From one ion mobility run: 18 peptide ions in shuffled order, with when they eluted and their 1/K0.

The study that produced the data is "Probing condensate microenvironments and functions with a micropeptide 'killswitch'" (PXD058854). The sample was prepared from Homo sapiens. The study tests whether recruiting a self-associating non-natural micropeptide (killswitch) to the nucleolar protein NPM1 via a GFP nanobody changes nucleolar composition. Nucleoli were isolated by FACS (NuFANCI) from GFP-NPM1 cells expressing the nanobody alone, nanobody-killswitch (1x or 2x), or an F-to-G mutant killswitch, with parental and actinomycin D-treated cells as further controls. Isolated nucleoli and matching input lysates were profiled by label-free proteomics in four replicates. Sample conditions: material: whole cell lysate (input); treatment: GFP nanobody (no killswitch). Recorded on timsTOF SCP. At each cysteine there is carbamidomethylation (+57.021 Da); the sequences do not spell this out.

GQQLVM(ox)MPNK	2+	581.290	23.5	0.888
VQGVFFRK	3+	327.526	22.6	0.670
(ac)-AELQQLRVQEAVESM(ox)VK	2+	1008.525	41.7	1.227
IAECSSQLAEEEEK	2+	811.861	18.3	1.038
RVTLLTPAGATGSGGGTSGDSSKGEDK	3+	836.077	22.1	1.124
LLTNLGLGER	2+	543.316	35.9	0.858
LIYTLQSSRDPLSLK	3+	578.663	39.3	0.849
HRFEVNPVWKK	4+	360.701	22.0	0.684
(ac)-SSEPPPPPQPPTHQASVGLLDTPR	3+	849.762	36.9	1.021
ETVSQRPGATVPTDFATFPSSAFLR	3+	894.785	48.8	1.038
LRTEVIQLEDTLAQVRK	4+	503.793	40.9	0.793
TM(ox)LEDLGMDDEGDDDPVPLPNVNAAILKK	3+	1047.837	49.3	1.069
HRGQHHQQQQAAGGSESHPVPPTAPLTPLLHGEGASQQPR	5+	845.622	28.5	1.091
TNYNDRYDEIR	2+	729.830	17.2	1.011
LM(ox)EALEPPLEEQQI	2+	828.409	43.5	1.066
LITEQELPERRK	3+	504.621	18.1	0.766
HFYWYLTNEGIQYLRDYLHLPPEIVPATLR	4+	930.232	62.8	1.085
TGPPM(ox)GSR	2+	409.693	10.7	0.743